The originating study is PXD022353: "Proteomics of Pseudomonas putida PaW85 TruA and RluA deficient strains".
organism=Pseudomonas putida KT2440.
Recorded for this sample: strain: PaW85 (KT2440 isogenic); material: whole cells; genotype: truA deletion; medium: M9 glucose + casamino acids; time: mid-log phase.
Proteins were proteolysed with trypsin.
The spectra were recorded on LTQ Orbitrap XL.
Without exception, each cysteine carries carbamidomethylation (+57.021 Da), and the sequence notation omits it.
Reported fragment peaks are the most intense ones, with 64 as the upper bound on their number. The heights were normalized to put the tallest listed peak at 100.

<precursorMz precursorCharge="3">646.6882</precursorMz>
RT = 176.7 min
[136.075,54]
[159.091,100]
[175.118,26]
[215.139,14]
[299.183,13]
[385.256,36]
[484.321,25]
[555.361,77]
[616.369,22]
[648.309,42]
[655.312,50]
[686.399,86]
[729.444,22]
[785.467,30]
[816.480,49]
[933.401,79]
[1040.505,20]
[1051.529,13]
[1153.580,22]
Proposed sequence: VGSVGYKADYLVMAVPLR (0.90)
Mods: none; Theoretical neutral mass: 1937.0445 Da; Precursor error: -0.9 ppm; Matched intensity: 48%; Backbone bonds with an ion: 7 of 17; Protein: Tryptophan 2-monooxygenase (PP_4983, Q88D45); Location: 257-274; Species: Pseudomonas putida; Measured neutral mass: 1937.043 Da; Stretches of unproven order: V1-Y10, P16-L17
Interpreted peaks: 686.399 y6 | 555.361 y5 | 136.075 immonium Y | 385.256 y3 | 785.467 y7 | 175.118 y1 | 484.321 y4 | 1153.580 b11 | 1040.505 b10